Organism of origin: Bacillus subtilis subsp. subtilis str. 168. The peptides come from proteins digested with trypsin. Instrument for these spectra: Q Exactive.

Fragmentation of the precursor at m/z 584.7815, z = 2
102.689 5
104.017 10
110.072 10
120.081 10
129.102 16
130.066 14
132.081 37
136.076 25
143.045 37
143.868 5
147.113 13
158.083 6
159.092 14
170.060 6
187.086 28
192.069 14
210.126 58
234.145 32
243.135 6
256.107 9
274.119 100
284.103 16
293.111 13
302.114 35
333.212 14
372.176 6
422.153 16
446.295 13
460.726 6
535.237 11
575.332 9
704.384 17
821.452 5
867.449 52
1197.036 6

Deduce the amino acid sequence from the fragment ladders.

Neutral mass 1167.548 Da (precursor m/z 584.7815, 2+).

Here is the y series, read from the C-terminus and starting from water plus a proton (19.018):
y1 147.113: +128.095 = K
y2 234.145: +87.032 = S
y3 333.212: +99.067 = V
y4 446.295: +113.083 = L/I
y5 575.332: +129.037 = E
y6 704.384: +129.052 = E
y7 867.449: +163.065 = Y
From the final y ion to the full peptide (MH+): 301.11 = a gap that may be D + W (this step gives no order)

Together the steps give [301.11 Da]YEELVSK, with each open stretch written as its mass. Read L as L or I.

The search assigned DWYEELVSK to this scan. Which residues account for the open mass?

DW weighs 301.106, for the gap of 301.11.
The peptide's calculated mass is 1167.545 Da.

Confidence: 0.99
Annotation:
147.11  y1+
234.15  y2+
333.21  y3+
446.30  y4+
575.33  y5+
704.38  y6+
867.45  y7+
302.11  b2+
129.10  y1-H2O+
284.10  b2-H2O+
274.12  a2+
243.14  int(EL)
293.11  int(YE)
372.18  int(EEL)
422.15  int(YEE)
535.24  int(YEEL)
136.08  imm. Y
159.09  imm. W